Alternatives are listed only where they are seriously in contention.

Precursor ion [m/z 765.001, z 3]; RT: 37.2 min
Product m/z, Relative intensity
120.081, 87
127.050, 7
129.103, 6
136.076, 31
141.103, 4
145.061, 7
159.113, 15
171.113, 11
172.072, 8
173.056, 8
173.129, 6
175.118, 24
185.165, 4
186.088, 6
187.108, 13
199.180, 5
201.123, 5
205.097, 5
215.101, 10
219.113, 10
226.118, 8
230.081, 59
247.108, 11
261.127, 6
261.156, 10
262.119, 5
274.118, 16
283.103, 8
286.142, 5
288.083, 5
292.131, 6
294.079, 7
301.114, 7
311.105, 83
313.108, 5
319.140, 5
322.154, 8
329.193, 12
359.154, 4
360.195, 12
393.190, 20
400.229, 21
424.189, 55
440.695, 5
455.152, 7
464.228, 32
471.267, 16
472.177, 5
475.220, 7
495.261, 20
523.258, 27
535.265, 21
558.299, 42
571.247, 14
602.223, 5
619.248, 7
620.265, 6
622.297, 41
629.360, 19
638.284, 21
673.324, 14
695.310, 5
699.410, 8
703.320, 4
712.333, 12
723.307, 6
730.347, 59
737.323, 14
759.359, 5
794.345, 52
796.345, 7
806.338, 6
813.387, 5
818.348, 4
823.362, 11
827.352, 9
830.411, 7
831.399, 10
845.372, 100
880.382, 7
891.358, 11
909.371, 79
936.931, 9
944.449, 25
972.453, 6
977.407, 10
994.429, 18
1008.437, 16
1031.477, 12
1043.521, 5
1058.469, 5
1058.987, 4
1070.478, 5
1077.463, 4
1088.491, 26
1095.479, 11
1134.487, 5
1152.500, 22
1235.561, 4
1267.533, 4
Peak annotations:
- imm(F), 120.08
- internal GS-H2O, 127.05
- imm(Y), 136.08
- internal GS, 145.06
- internal SV-CO, 159.11
- internal GN, 172.07
- internal DG, 173.06
- y1, 175.12
- internal GQ, 186.09
- internal SV, 187.11
- internal FG, 205.10
- internal VD, 215.10
- b2-CH4SO, 247.11
- internal M[Oxidation]L, 261.13
- internal NF, 262.12
- internal FGS-H2O, 274.12
- internal DGD, 288.08
- internal FGS, 292.13
- internal DGQ, 301.11
- b2, 311.11
- internal GNF, 319.14
- y2, 322.15
- y3-CH4SO, 329.19
- internal GSVD, 359.15
- internal M[Oxidation]LV, 360.20
- y3, 393.19
- y4-CH4SO, 400.23
- b3, 424.19
- y4, 464.23
- y5-CH4SO, 471.27
- internal M[Oxidation]LVD, 475.22
- a4, 495.26
- b4, 523.26
- y5, 535.27
- y6-CH4SO, 558.30
- y6, 622.30
- b5, 638.28
- y7-CH4SO, 673.32
- b6, 695.31
- y8-CH4SO, 730.35
- y7, 737.32
- y8, 794.35
- b7-NH3, 806.34
- b7, 823.36
- y9-CH4SO, 845.37
- b8, 880.38
- y9-H2O, 891.36
- y9, 909.37
- b9-NH3, 977.41
- b9, 994.43
- y10, 1008.44
- y11-CH4SO, 1031.48
- y11-H2O, 1077.46
- y12-CH4SO, 1088.49
- y11, 1095.48
- y12-H2O, 1134.49
- y12, 1152.50
- y13-CH4SO, 1235.56
- b12-H2O, 1267.53
Putative IDs: {"YM[Oxidation]LVDGQGNFGSVDGDSAAAM[Oxidation]R": 0.99}
PTMs: oxidation on M2 and oxidation on M21
Theoretical neutral mass: 2291.9787 Da
Matched intensity: 77%
Bond coverage: 20 of 21
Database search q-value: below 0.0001

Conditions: Proteolytic enzyme: trypsin. Which instrument and fragmentation? Q Exactive and HCD.